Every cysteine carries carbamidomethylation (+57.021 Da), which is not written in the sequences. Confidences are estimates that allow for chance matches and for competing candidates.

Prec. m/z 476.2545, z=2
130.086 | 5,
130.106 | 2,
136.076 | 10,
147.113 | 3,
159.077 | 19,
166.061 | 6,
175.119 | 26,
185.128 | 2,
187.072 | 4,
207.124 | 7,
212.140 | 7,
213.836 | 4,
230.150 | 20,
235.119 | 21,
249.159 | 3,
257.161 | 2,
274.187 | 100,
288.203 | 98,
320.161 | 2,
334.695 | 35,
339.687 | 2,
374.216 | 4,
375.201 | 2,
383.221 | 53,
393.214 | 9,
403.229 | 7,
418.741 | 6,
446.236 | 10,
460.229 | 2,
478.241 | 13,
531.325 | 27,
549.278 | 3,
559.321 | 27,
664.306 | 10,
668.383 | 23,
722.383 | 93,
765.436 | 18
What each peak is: 159.077: a2, 175.119: y1, 187.072: b2, 207.124: internal PH-CO, 235.119: internal PH, 257.161: y4-H2O²⁺, 288.203: y2, 334.695: y5²⁺, 374.216: y6-H2O²⁺, 383.221: y6²⁺, 403.229: y3, 418.741: y7²⁺, 478.241: internal PHKD, 531.325: y4, 549.278: b5, 664.306: b6, 668.383: y5, 765.436: y6
Best hit: DAPHKDLR
How sure: 99%
PTMs: none
Chemical formula: C40H66N14O13
Precursor mass error: +1.1 ppm
Matched intensity: 55%
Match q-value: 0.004
Termini: one end was not made by the enzyme
Stretches of unproven order: none

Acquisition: Protein digestion was performed with trypsin. What were the spectra measured on? Q Exactive.